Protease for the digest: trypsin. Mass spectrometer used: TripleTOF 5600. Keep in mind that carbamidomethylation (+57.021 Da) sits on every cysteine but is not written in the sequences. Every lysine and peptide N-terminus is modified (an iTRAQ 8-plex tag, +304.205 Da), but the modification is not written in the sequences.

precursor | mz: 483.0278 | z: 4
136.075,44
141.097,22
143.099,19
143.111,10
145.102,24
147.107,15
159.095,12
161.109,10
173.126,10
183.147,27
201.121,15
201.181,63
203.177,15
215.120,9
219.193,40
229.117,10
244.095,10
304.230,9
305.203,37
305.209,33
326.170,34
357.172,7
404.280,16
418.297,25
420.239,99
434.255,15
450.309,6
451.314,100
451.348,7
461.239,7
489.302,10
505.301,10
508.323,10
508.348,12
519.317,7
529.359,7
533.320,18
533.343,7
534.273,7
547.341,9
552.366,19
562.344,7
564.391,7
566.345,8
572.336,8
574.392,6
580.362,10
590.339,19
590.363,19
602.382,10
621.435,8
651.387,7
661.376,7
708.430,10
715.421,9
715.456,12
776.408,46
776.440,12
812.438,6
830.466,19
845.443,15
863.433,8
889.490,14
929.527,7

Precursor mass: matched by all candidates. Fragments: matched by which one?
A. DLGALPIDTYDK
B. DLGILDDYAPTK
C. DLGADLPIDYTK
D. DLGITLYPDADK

DLGADLPIDYTK, choice C. Matched fragment ions of the b and y series: 7 for A, 5 for B, 10 for C and 5 for D.

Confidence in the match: 99%
Fragment matches: [(136.075, "immonium Y"), (305.209, "whole tag"), (326.170, "int. DLP"), (420.239, "b1"), (451.314, "y1"), (533.320, "b2"), (552.366, "y2"), (562.344, "a3"), (572.336, "b3-H2O"), (590.339, "b3"), (661.376, "b4"), (715.421, "y3"), (776.408, "b5"), (812.438, "y4-H2O"), (830.466, "y4"), (889.490, "b6")]